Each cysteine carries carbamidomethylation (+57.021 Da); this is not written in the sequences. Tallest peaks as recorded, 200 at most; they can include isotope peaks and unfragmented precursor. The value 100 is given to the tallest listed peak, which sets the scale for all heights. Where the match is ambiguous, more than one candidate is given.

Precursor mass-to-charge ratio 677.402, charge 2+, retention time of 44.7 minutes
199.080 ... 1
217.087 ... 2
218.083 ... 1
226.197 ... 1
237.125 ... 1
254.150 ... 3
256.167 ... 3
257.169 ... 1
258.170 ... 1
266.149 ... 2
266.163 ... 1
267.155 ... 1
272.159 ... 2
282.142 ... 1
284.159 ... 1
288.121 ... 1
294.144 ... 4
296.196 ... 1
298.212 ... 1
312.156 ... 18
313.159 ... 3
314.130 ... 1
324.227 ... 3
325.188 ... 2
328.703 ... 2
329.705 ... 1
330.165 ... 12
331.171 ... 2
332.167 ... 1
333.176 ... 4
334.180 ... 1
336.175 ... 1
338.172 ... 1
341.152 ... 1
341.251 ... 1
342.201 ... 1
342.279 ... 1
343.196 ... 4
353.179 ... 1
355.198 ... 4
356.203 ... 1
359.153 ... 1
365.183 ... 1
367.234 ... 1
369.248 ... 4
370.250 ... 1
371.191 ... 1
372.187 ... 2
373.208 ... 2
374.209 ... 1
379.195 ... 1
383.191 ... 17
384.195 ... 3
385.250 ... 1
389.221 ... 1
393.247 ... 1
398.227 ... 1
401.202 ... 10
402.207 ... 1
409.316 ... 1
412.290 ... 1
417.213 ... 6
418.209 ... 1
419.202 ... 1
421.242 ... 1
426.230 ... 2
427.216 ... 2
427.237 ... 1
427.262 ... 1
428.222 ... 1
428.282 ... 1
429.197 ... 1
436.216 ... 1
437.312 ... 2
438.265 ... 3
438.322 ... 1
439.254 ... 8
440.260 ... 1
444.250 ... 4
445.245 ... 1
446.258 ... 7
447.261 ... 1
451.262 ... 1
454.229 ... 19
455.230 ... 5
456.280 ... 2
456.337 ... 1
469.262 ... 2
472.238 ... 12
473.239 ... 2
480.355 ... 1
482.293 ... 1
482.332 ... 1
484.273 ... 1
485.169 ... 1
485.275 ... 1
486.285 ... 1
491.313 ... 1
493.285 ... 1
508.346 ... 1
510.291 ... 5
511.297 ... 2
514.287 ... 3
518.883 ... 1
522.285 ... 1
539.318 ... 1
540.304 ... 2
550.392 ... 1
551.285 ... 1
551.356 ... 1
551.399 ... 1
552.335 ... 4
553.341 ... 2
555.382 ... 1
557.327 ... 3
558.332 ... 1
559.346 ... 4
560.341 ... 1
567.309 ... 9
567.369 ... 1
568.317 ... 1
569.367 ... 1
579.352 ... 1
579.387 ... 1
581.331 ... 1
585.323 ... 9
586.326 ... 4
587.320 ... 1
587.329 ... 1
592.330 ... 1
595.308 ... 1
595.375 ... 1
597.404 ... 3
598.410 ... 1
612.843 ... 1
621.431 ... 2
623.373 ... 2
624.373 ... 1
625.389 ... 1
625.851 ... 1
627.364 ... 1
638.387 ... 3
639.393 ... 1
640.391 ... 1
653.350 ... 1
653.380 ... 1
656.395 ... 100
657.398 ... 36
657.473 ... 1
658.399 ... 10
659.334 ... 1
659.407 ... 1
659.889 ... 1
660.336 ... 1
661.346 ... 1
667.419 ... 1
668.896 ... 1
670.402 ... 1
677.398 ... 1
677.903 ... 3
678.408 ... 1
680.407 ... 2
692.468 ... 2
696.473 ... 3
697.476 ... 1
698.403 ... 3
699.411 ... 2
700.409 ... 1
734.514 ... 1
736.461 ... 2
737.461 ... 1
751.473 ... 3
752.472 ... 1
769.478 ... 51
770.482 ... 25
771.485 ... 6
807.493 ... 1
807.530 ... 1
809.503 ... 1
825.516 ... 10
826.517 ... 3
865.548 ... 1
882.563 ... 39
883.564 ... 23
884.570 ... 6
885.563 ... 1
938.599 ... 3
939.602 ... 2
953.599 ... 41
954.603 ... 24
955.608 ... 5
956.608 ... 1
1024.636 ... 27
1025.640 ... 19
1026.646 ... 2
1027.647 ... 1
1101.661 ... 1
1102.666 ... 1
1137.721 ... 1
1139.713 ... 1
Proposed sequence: ESLAALLPLLDAK (99%)
Calculated mass: 1352.7915 Da
Matched intensity: 80%
Observed mass: 1352.789 Da
Order not shown by the fragments: E1-S2, D11-K13
Peaks accounted for:
mz,ion
254.150,int SLA-H2O
256.167,int LAA
257.169,int LAA isotope
272.159,int SLA
298.212,int ALL
312.156,b3-H2O
313.159,b3-H2O isotope
324.227,int LLP
328.703,y6++
330.165,b3
331.171,b3 isotope
333.176,y3
334.180,y3 isotope
342.201,int LLD
343.196,int SLAA
369.248,int LAAL
370.250,int LAAL isotope
373.208,a4
374.209,a4 isotope
383.191,b4-H2O
384.195,b4-H2O isotope
401.202,b4
402.207,b4 isotope
437.312,int LLPL
439.254,int PLLD
440.260,int PLLD isotope
446.258,y4
447.261,y4 isotope
454.229,b5-H2O
455.230,b5-H2O isotope
472.238,b5
473.239,b5 isotope
510.291,int PLLDA
511.297,int PLLDA isotope
557.327,a6
558.332,a6 isotope
559.346,y5
567.309,b6-H2O
568.317,b6-H2O isotope
569.367,y11++
585.323,b6
586.326,b6 isotope
587.329,b6 2nd isotope
638.387,y6-H2O
639.393,y6-H2O isotope
640.391,y6-H2O 2nd isotope
656.395,y6
657.398,y6 isotope
658.399,y6 2nd isotope
659.407,y6 3rd isotope
677.398,precursor++
698.403,b7
699.411,b7 isotope
700.409,b7 2nd isotope
751.473,y7-H2O
752.472,y7-H2O isotope
769.478,y7
770.482,y7 isotope
771.485,y7 2nd isotope
882.563,y8
883.564,y8 isotope
884.570,y8 2nd isotope
953.599,y9
954.603,y9 isotope
955.608,y9 2nd isotope
956.608,y9 3rd isotope
1024.636,y10
1025.640,y10 isotope
1026.646,y10 2nd isotope
1027.647,y10 3rd isotope
1137.721,y11

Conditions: The biological material was derived from Flavobacterium sp. F52. Sample details: strain: DSM2064 (UW101); material: whole cells; medium: minimal A medium with xyloglucan. Proteins were proteolysed with trypsin. MS instrument: Orbitrap Fusion.